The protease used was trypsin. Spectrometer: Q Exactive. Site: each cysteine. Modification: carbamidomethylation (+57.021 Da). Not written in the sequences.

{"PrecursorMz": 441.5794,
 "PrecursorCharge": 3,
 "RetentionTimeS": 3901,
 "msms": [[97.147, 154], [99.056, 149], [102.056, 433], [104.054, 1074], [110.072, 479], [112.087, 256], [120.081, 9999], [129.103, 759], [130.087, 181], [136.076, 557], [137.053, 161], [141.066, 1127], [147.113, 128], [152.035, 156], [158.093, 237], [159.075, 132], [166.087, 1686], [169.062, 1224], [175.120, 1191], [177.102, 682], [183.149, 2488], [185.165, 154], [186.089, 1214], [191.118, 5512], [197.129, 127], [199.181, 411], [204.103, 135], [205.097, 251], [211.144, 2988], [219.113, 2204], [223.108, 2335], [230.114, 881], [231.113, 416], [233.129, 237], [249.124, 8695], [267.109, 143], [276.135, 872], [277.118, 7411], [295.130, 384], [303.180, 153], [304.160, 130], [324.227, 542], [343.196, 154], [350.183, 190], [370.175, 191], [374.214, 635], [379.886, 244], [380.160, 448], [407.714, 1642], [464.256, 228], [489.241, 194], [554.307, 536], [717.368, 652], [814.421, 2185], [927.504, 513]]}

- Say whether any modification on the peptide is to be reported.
  No, there is none to report.

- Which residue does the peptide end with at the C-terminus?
  R, that is, arginine.

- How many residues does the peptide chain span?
  It has 11 residues.

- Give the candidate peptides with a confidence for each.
  1. ANPLLPYLHER, 99%

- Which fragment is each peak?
  y1 175.120
y2 304.160
y4 554.307
y5 717.368
y6 814.421
y6^2+ 407.714
y7 927.504
y7^2+ 464.256
y9^3+ 379.886
b2 186.089
y5-18^2+ 350.183
b2-17 169.062
a2 158.093
imm E 102.056
imm H 110.072
imm R-17 112.087
imm Y 136.076